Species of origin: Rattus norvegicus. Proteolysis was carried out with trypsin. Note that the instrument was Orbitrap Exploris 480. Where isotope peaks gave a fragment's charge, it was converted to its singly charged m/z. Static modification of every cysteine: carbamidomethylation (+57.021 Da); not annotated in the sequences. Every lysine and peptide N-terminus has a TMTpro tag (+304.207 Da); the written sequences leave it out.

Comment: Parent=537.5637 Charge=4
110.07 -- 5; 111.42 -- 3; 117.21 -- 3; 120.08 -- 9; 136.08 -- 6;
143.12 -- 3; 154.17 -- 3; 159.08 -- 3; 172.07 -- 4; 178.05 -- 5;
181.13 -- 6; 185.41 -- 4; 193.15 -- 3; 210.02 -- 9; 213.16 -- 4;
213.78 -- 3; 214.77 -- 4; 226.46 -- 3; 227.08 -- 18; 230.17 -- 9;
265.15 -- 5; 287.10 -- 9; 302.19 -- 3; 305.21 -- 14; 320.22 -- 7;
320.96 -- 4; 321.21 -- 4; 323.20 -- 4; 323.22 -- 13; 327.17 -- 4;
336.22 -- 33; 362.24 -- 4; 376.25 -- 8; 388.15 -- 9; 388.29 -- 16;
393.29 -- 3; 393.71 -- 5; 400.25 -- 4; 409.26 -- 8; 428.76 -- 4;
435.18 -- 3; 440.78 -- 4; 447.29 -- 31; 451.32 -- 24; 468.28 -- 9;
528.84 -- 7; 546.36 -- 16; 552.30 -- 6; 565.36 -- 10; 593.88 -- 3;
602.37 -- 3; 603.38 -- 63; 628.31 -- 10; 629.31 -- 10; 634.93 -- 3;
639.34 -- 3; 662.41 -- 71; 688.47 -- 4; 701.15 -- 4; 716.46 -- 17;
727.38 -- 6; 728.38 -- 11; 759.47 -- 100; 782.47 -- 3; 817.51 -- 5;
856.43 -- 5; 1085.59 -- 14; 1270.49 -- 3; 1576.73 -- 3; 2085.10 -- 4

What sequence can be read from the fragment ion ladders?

Neutral mass 2146.226 Da (precursor m/z 537.5637, 4+).

y series, reading in from the C-terminus, initial value water plus a proton (19.018):
y1 451.32: +432.30 = K(+304.21)
y2 565.36: +114.04 = N
y3 662.41: +97.05 = P
y4 759.47: +97.06 = P
MH+ - last y ion: 1387.76 = a stretch of undetermined residues

b-ion series, N-terminus onward, starting at 1.007 (a proton):
b1 376.25: +375.24 = A with the terminal +304.21
b2 447.29: +71.04 = A
b3 546.36: +99.07 = V
b4 603.38: +57.02 = G
b5 716.46: +113.08 = L/I
b6 817.51: +101.05 = T

The complement of y 759.47 lies 571.26 from b 817.51: a stretch of undetermined residues

So far the sequence reads AAVGLT<571.26>PPNK, with masses in place of the unread parts. Any L could be I.

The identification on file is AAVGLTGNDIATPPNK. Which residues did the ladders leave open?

The gap of 571.26 is GNDIAT, calculated 571.260.
Calculated mass 2146.224 Da; observed 2146.226 Da.

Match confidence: 99%
Identified fragments: 159.08 = TG internal, 172.07 = GN internal, 287.10 = GND internal, 305.21 = intact tag, 323.20 = y3-NH3 2+, 376.25 = b1, 388.15 = TGND internal, 447.29 = b2, 451.32 = y1, 546.36 = b3, 565.36 = y2, 603.38 = b4, 662.41 = y3, 688.47 = a5, 716.46 = b5, 759.47 = y4, 817.51 = b6, 1085.59 = b9-H2O